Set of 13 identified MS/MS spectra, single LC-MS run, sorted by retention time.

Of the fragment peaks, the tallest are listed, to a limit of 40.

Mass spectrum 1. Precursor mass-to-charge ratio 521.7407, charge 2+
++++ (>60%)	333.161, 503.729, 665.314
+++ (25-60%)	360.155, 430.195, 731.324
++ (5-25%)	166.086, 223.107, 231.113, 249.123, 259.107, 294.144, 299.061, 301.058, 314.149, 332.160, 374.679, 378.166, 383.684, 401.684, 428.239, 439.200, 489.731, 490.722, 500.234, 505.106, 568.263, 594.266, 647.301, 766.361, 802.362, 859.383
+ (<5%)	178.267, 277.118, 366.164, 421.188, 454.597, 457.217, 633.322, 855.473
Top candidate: EFTPHHAGF
Estimated confidence: 99%
Lower-ranked matches: none
Share of listed intensity explained: 71% | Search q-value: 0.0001
Peak labels: 166.086 is y1; 223.107 is y2; 294.144 is y3; 568.263 is y5; 665.314 is y6; 333.161 is y6++; 766.361 is y7; 383.684 is y7++; 457.217 is y8++; 277.118 is b2; 378.166 is b3; 439.200 is b8++; 374.679 is y7-H2O++; 259.107 is b2-H2O; 360.155 is b3-H2O; 594.266 is b5-H2O; 731.324 is b6-H2O; 366.164 is b6-H2O++; 802.362 is b7-H2O; 401.684 is b7-H2O++; 859.383 is b8-H2O; 430.195 is b8-H2O++; 249.123 is a2; 500.234 is int PHHAG

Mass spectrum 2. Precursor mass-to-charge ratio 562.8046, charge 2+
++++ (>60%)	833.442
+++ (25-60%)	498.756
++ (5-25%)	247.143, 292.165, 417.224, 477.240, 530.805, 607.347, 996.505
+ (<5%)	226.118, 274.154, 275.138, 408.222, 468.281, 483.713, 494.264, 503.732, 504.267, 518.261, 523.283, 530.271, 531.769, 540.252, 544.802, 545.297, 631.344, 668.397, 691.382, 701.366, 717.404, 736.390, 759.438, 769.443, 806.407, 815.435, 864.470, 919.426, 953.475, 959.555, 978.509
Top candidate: KYPEIKSLM[+15.9949]
Estimated confidence: 99%
Lower-ranked matches: none
Share of listed intensity explained: 84% | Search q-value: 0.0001
Peak labels: 494.264 is y4; 607.347 is y5; 736.390 is y6; 833.442 is y7; 417.224 is y7++; 996.505 is y8; 498.756 is y8++; 292.165 is b2; 518.261 is b4; 631.344 is b5; 759.438 is b6; 959.555 is b8; 477.240 is y4-NH3; 769.443 is y7-CH4SO; 815.435 is y7-H2O; 408.222 is y7-H2O++; 274.154 is b2-H2O; 275.138 is b2-NH3; 530.805 is precursor-CH4SO++; 468.281 is int PEIK; 668.397 is int PEIKSL

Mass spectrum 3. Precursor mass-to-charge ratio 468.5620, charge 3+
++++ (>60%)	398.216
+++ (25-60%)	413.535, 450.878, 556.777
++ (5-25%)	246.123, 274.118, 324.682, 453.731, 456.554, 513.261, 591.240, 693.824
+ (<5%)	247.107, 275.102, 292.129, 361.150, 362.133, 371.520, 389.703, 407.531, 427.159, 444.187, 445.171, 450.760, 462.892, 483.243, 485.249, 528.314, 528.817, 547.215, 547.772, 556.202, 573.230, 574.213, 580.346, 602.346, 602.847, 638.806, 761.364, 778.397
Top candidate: QYSTEPGRYRF
Estimated confidence: 90%
Lower-ranked matches: none
Share of listed intensity explained: 58% | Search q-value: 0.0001
Peak labels: 485.249 is y3; 398.216 is y6++; 513.261 is y8++; 556.777 is y9++; 371.520 is y9+++; 292.129 is b2; 778.397 is y6-NH3; 389.703 is y6-NH3++; 453.731 is y7-H2O++; 547.772 is y9-H2O++; 274.118 is b2-H2O; 275.102 is b2-NH3; 361.150 is b3-H2O; 362.133 is b3-NH3; 591.240 is b5-H2O

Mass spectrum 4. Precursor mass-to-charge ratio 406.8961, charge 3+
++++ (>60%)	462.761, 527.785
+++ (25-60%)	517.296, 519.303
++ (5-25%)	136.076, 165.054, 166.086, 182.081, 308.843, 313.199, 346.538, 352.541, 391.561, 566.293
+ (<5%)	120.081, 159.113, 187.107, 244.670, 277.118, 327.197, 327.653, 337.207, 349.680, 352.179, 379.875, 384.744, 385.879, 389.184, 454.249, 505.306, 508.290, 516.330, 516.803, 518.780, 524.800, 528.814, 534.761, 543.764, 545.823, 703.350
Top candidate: VRFLHRDIY
Estimated confidence: 99%
Lower-ranked matches: none
Share of listed intensity explained: 42% | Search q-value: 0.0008
Peak labels: 182.081 is y1; 566.293 is y4; 703.350 is y5; 352.179 is y5++; 516.330 is b4; 327.197 is b5++; 462.761 is b7++; 519.303 is b8++; 120.081 is b2-NH3++; 454.249 is b7-NH3++; 136.076 is imm(Y)

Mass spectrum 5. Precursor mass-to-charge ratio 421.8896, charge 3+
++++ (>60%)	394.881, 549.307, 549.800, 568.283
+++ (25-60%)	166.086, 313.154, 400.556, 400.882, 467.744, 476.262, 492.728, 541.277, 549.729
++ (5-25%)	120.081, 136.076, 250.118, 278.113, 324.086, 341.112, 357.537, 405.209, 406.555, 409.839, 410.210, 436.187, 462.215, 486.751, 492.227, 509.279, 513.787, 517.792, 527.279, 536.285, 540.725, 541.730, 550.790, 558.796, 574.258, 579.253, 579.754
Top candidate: KYM[+15.9949]KLRDFF
Estimated confidence: 95%
Lower-ranked matches: none
Share of listed intensity explained: 38% | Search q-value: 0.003
Peak labels: 166.086 is y1; 313.154 is y2; 486.751 is y7++; 568.283 is y8++; 476.262 is b7++; 536.285 is y8-CH4SO++; 467.744 is b7-NH3++; 541.277 is b8-NH3++; 400.556 is precursor-CH4SO+++; 120.081 is imm(F); 136.076 is imm(Y)

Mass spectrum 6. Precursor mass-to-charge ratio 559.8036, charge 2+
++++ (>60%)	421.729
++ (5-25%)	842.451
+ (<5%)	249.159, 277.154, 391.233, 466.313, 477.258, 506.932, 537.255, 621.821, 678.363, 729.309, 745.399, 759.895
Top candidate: LYPPRQPTF
Estimated confidence: 90%
Lower-ranked matches: none
Share of listed intensity explained: 86% | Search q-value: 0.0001
Peak labels: 745.399 is y6; 842.451 is y7; 421.729 is y7++; 277.154 is b2; 249.159 is a2

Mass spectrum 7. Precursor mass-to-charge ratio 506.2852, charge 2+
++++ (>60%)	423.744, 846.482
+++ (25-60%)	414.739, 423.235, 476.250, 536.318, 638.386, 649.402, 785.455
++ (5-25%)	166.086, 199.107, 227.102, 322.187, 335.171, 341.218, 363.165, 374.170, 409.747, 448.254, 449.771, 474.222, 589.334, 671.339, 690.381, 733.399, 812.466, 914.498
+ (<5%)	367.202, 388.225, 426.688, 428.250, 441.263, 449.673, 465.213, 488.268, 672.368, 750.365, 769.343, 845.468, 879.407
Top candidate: AGAYILTRF
Estimated confidence: 99%
Lower-ranked matches: none
Share of listed intensity explained: 67% | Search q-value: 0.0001
Peak labels: 166.086 is y1; 322.187 is y2; 423.235 is y3; 536.318 is y4; 649.402 is y5; 812.466 is y6; 363.165 is b4; 476.250 is b5; 589.334 is b6; 690.381 is b7; 846.482 is b8; 423.744 is b8++; 672.368 is b7-H2O; 414.739 is b8-H2O++; 335.171 is a4; 448.254 is a5

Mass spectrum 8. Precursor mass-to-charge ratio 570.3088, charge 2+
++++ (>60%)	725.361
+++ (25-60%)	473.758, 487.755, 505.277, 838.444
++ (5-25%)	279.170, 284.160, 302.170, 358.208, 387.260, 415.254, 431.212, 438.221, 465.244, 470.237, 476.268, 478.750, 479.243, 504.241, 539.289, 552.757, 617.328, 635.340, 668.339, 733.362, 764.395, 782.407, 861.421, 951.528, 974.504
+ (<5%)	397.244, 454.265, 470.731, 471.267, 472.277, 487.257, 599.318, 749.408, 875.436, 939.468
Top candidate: TSLLGYFPNK
Estimated confidence: 99%
Lower-ranked matches: none
Share of listed intensity explained: 56% | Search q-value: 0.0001
Peak labels: 358.208 is y3; 505.277 is y4; 668.339 is y5; 725.361 is y6; 838.444 is y7; 951.528 is y8; 476.268 is y8++; 302.170 is b3; 415.254 is b4; 472.277 is b5; 635.340 is b6; 782.407 is b7; 284.160 is b3-H2O; 397.244 is b4-H2O; 454.265 is b5-H2O; 617.328 is b6-H2O; 764.395 is b7-H2O; 387.260 is a4

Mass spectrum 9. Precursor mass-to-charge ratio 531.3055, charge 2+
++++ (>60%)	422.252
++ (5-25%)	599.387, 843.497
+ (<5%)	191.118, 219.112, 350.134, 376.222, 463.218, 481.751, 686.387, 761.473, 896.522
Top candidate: AFPEKIPLF
Estimated confidence: 90%
Lower-ranked matches: none
Share of listed intensity explained: 91% | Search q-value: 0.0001
Peak labels: 376.222 is y3; 843.497 is y7; 422.252 is y7++; 219.112 is b2; 686.387 is b6; 896.522 is b8; 191.118 is a2

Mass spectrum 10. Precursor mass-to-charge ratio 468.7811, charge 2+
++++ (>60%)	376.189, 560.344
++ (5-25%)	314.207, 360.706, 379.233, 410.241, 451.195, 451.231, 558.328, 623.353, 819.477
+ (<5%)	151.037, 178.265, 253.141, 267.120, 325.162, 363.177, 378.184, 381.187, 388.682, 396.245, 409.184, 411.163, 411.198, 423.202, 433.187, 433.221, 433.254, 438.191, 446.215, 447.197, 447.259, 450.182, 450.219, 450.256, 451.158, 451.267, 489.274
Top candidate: LPPAPFPVV
Estimated confidence: 90%
Lower-ranked matches: none
Share of listed intensity explained: 14% | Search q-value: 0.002
Peak labels: 314.207 is y3; 558.328 is y5; 379.233 is b4; 623.353 is b6; 819.477 is b8

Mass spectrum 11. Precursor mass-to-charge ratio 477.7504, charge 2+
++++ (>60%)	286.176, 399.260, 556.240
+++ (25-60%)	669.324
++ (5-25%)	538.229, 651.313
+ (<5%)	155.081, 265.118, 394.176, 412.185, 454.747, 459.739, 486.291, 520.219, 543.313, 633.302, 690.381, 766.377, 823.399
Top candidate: YTFGSLPGL
Estimated confidence: 99%
Lower-ranked matches: none
Share of listed intensity explained: 98% | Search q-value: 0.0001
Peak labels: 286.176 is y3; 399.260 is y4; 486.291 is y5; 543.313 is y6; 690.381 is y7; 265.118 is b2; 412.185 is b3; 556.240 is b5; 669.324 is b6; 766.377 is b7; 823.399 is b8; 394.176 is b3-H2O; 538.229 is b5-H2O; 651.313 is b6-H2O; 155.081 is int PG

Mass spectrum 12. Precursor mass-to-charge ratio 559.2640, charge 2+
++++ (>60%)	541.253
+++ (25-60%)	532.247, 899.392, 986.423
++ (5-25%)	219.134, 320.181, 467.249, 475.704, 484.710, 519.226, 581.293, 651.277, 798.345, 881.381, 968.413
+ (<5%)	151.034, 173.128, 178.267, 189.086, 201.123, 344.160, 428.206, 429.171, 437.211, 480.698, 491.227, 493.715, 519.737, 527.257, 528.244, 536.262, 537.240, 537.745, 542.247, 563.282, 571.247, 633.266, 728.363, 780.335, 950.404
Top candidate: EPYFNFTSI
Estimated confidence: 99%
Lower-ranked matches: none
Share of listed intensity explained: 50% | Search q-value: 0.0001
Peak labels: 219.134 is y2; 320.181 is y3; 467.249 is y4; 581.293 is y5; 728.363 is y6; 651.277 is b5; 798.345 is b6; 899.392 is b7; 986.423 is b8; 201.123 is y2-H2O; 563.282 is y5-H2O; 519.226 is b4-H2O; 633.266 is b5-H2O; 780.335 is b6-H2O; 881.381 is b7-H2O; 968.413 is b8-H2O; 189.086 is int TS

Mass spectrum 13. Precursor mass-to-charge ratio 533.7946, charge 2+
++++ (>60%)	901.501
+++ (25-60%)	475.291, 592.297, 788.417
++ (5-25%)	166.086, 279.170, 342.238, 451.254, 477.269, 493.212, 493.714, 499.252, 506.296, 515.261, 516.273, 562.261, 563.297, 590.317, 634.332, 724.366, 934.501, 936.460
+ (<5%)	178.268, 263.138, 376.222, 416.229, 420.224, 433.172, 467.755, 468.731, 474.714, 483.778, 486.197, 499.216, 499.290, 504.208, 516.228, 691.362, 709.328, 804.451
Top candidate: VYLTDPVLF
Estimated confidence: 99%
Lower-ranked matches: none
Share of listed intensity explained: 63% | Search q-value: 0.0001
Peak labels: 166.086 is y1; 279.170 is y2; 475.291 is y4; 590.317 is y5; 691.362 is y6; 804.451 is y7; 263.138 is b2; 376.222 is b3; 477.269 is b4; 592.297 is b5; 788.417 is b7; 901.501 is b8
Looks chimeric with: NYNAVFNLL, 2+, precursor 534.28. Ions: 506.296 is y4; 562.261 is b5; 709.328 is b6; 936.460 is b8

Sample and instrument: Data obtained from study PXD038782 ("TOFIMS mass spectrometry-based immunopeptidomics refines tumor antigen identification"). The biological source of the sample is Homo sapiens. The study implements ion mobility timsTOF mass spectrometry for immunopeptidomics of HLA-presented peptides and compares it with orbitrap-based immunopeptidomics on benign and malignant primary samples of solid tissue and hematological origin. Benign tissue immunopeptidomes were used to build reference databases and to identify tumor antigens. Recorded for this sample: extract: HLA ligand immunoaffinity purification; method: Orbitrap Fusion Lumos DDA. Which protease was used? None; the peptides were measured undigested. Fragmentation = CID.